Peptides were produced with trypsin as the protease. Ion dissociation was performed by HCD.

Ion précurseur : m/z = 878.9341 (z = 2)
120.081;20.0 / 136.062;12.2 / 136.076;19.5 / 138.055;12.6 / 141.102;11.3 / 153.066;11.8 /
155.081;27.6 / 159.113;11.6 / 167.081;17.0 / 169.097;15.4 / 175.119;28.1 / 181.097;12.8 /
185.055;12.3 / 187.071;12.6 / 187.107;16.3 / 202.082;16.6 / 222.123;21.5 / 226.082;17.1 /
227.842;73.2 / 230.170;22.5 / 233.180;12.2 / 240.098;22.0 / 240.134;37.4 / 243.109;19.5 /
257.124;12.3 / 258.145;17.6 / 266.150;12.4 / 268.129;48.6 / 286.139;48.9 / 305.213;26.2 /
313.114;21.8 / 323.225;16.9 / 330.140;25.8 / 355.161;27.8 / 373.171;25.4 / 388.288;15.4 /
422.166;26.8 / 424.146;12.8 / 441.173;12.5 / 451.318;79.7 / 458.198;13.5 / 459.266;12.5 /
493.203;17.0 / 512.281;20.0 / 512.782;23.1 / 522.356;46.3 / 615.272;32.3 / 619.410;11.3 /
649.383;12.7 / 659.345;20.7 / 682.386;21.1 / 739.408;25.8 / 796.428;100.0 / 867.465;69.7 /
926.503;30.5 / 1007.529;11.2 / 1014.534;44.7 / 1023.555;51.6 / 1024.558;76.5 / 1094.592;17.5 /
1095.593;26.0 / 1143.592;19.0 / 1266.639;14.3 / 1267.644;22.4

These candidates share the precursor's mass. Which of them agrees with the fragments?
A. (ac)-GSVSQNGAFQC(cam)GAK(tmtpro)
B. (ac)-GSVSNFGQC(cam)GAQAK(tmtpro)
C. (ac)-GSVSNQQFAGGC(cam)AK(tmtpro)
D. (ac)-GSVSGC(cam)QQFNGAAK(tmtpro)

C = (ac)-GSVSNQQFAGGC(cam)AK(tmtpro). Counting the matched b and y ions gives 9 for A, 5 for B, 11 for C and 5 for D.

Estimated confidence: almost certain
Fragment assignments: 451.32 -> y1 +K(tmtpro); 522.36 -> y2 +A; 682.39 -> y3 +C(cam); 739.41 -> y4 +G; 796.43 -> y5 +G; 867.47 -> y6 +A; 1014.53 -> y7 +F; 187.07 -> b2 +(ac)-GS; 286.14 -> b3 +V; 373.17 -> b4 +S; 615.27 -> b6 +NQ; 268.13 -> b3-H2O; 355.16 -> b4-H2O; 258.15 -> a3; 330.14 -> internal SNQ; 458.20 -> internal SNQQ; 120.08 -> F immonium; 305.21 -> whole tag